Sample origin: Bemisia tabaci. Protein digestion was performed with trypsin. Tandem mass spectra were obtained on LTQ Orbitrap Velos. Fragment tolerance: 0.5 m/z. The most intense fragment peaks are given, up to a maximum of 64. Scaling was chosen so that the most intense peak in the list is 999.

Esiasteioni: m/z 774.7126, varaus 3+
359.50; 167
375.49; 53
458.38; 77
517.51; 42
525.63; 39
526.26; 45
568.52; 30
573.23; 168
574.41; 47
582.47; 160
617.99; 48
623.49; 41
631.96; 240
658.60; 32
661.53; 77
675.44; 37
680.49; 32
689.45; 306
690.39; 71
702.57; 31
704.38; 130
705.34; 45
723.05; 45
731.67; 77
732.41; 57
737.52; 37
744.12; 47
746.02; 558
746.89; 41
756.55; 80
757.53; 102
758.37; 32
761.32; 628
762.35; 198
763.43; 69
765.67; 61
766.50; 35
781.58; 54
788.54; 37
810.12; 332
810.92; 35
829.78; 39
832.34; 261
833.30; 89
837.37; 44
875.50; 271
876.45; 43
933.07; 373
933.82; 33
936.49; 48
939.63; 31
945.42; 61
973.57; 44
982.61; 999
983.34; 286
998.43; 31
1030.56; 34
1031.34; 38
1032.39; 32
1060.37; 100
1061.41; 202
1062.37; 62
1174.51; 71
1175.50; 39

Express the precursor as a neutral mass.
2321.116 Da, from (m/z − 1.00728) × 3.

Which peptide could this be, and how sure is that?
DHHTAQFVNLVDIAGMDVPSR
Posterior probability: 99%
Also possible: none

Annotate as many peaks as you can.
- 359.50: y3+
- 458.38: y4+
- 573.23: y5+
- 704.38: y6+
- 761.32: y7+
- 832.34: y8+
- 945.42: y9+
- 1060.37: y10+
- 837.37: b7+
- 936.49: b8+
- 582.47: b10++
- 631.96: b11++
- 689.45: b12++
- 746.02: b13++
- 781.58: b14++
- 810.12: b15++
- 875.50: b16++
- 933.07: b17++
- 982.61: b18++
- 574.41: y5+ M+1
- 705.34: y6+ M+1
- 762.35: y7+ M+1
- 833.30: y8+ M+1

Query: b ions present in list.
b7, b8, b10, b11, b12, b13, b14, b15, b16, b17 and b18.